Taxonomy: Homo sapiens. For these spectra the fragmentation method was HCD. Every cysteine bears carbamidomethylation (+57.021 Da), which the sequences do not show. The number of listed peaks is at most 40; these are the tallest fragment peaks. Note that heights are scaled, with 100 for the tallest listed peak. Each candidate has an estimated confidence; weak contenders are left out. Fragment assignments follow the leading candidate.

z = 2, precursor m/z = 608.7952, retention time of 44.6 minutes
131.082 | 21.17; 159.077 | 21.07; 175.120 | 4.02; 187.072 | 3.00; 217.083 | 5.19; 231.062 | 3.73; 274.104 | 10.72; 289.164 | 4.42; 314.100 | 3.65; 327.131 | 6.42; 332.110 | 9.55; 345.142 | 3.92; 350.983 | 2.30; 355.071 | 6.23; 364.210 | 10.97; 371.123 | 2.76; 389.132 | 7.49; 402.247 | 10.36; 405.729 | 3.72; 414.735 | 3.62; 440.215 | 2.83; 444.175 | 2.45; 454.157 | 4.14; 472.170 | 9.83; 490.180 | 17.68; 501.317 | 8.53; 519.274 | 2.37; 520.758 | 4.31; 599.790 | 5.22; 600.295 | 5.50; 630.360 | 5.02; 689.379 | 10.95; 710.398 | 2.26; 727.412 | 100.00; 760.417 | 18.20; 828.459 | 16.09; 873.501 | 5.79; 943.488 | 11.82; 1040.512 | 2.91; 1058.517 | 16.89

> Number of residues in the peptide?
Its length is 11 residues.

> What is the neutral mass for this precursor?
1215.576 Da, where the mass equals 2 times (m/z − 1.00728).

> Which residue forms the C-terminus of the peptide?
Arginine (R)

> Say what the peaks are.
a2: 131.082
b2: 159.077
y1: 175.120
int AD: 187.072
int DT: 217.083
int DD: 231.062
b3: 274.104
y2: 289.164
int DDT-H2O: 314.100
int DDT: 332.110
y6++: 364.210
b4-H2O: 371.123
b4: 389.132
y3: 402.247
y7-H2O++: 405.729
y7++: 414.735
b5-H2O: 472.170
b5: 490.180
y4: 501.317
y9-H2O++: 520.758
prec-H2O++: 599.790
prec-H2O++ 13C: 600.295
y5: 630.360
y6: 727.412
y7: 828.459
y8: 943.488
y9-H2O: 1040.512
y9: 1058.517

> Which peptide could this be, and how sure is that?
SADDTPEVLNR [almost certain]

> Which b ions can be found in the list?
b2, b3, b4 and b5.

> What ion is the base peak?
The m/z 727.412 peak is y6, meaning the last 6 residues (PEVLNR), charge 1+.